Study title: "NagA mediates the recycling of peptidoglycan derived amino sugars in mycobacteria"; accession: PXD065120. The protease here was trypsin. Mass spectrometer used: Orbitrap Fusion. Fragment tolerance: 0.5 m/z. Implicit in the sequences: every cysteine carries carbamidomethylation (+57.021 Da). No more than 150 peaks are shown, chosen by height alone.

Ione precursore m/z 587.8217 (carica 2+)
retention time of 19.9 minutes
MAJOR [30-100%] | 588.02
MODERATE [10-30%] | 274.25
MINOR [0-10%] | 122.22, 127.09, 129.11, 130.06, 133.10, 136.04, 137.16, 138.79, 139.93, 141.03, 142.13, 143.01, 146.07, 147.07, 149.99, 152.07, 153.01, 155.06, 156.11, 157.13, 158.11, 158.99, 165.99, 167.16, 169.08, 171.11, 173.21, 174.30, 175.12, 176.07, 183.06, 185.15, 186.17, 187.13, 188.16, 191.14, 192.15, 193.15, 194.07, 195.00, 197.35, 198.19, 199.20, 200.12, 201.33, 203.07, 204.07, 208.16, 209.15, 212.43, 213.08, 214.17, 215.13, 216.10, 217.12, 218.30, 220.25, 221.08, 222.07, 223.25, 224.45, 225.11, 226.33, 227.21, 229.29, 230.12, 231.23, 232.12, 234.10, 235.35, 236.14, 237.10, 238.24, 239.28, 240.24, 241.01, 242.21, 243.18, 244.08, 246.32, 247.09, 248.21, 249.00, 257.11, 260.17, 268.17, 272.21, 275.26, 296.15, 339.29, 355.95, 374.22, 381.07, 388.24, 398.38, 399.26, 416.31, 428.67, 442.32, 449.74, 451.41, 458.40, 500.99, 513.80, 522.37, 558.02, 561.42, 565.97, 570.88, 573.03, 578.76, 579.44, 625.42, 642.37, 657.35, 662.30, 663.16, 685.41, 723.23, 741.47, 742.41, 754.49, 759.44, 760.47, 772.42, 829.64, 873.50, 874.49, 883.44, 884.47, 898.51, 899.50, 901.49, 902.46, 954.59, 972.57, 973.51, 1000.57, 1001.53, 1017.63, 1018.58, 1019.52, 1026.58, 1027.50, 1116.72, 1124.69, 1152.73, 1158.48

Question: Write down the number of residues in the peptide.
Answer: Its length is 10 residues.

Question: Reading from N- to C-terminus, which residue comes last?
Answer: Arginine, R.

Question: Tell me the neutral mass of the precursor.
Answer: 1173.629 Da, found by subtracting 1.00728 from the m/z and multiplying the difference by 2.

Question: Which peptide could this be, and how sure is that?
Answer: MKRPTASEVR
Probability: 99%

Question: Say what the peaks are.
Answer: 175.12 [y1] | 274.25 [y2] | 561.42 [y5] | 662.30 [y6] | 759.44 [y7] | 458.40 [y8^2] | 522.37 [y9^2] | 260.17 [b2] | 416.31 [b3] | 685.41 [b6] | 772.42 [b7] | 901.49 [b8] | 451.41 [b8^2] | 1000.57 [b9] | 157.13 [y1-H2O] | 158.11 [y1-NH3] | 257.11 [y2-NH3] | 741.47 [y7-H2O] | 742.41 [y7-NH3] | 898.51 [y8-NH3] | 398.38 [b3-H2O] | 399.26 [b3-NH3] | 883.44 [b8-H2O] | 388.24 [a3] | 873.50 [a8] | 972.57 [a9] | 578.76 [p-H2O^2] | 663.16 [y6 M+1] | 760.47 [y7 M+1] | 899.50 [y8-NH3 M+1] | 902.46 [b8 M+1] | 1001.53 [b9 M+1]

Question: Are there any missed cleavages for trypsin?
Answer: Yes: after K2 (1 in all).

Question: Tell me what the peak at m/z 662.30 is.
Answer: Peak m/z 662.30 -> y6: the last 6 residues (TASEVR), charge 1+.

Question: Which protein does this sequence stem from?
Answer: Anthranilate phosphoribosyltransferase (trpD, A0R048), residues 65 to 74.

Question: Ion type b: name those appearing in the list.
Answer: b2, b3, b6, b7, b8 and b9.